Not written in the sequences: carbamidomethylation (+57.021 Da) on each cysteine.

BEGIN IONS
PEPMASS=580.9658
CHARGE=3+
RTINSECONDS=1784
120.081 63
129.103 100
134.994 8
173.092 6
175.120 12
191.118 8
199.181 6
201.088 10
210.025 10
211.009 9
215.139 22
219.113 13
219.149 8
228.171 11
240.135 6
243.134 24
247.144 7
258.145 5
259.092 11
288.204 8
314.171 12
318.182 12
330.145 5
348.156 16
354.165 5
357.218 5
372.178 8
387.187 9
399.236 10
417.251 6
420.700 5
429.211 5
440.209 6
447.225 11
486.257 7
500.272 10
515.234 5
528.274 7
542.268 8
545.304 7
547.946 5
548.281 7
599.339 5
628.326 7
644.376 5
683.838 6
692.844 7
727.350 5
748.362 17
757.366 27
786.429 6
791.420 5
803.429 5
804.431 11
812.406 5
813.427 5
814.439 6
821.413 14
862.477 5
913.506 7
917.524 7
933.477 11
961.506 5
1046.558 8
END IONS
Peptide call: VKEEIIEAFVQELR with a calcium ion in place of two protons (+37.947 Da); the site is not settled 90%
Protein's organism: Homo sapiens
What each peak is:
imm. F: 120.081
y1: 175.120
b2: 228.171
y2: 288.204
y5-NH3++: 314.171
int(AFV): 318.182
int(EEI-H2O): 354.165
b3: 357.218
int(EEI): 372.178
int(KEE): 387.187
y3-H2O: 399.236
y3: 417.251
b7++: 440.209
b4: 486.257
int(KEEI): 500.272
y8++: 515.234
y4-NH3: 528.274
y4: 545.304
y13+++: 547.946
y13+++ isotope: 548.281
b5: 599.339
y10++: 628.326
y5: 644.376
y11-H2O++: 683.838
y11++: 692.844
b12++: 727.350
y12-H2O++: 748.362
y12++: 757.366
y13-H2O++: 812.406
y13++: 821.413
y7: 862.477

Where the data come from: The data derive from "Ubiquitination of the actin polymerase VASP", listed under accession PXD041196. The sample is from Homo sapiens. Myc-VASP immunoprecipitated from HEK293 cells, SDS-PAGE band excised, reduced, alkylated, in-gel digested with ArgC or trypsin, C18 desalted; Easy nLC 1200 with PepMap C18, 45 min gradient, Q Exactive HF DDA top15 HCD. Sample details: strain: HEK293; material: immunoprecipitated Myc-VASP gel band; genotype: overexpression of Myc-tagged human VASP; treatment: MG-132; dose: 10 µM; time: 1 h; extract: Myc immunoprecipitation. For digestion, trypsin was used. Setup: Q Exactive HF, HCD.